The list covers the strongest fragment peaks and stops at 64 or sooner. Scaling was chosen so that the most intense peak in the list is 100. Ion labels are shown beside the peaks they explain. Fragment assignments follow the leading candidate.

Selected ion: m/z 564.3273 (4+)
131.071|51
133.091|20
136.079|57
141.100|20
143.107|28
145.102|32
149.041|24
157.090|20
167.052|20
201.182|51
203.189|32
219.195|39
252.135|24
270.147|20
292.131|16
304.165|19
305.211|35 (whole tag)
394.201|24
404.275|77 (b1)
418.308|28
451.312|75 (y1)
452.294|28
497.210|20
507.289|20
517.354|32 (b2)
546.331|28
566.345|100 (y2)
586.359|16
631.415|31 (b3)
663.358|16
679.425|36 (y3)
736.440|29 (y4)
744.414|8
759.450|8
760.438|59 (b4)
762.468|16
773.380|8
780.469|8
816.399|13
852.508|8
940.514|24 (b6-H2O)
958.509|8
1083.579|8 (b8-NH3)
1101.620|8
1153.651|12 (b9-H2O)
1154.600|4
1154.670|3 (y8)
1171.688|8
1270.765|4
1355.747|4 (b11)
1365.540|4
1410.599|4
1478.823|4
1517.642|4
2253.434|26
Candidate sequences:
  [+304.2054]-VINEPTAAALAYGLDK[+304.2054] (confidence 99%)
Modified residues: an iTRAQ 8-plex tag on the N-terminus and an iTRAQ 8-plex tag on K16
Calculated monoisotopic mass: 2253.2830 Da
Matched intensity: 40%
Protein match: Stress-70 protein, mitochondrial (HSPA9, P38646)
Residues: 219-234
Order taken from the database: P5-A8, A9-A11

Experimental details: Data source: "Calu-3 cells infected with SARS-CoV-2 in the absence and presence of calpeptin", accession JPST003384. The sample was obtained from Homo sapiens. The study examines how the proteome of the human lung adenocarcinoma cell line Calu-3 changes on SARS-CoV-2 infection. Infection was done with and without calpeptin, a cysteine protease inhibitor that acts on the viral protease Mpro and on host cathepsin L and calpain. Each sample was fractionated, apparently by cation exchange, and the fractions were analysed by LC-MS/MS. Sample conditions: strain: Calu-3; material: cells. The peptides result from digestion with trypsin. MS/MS acquired on TripleTOF 5600.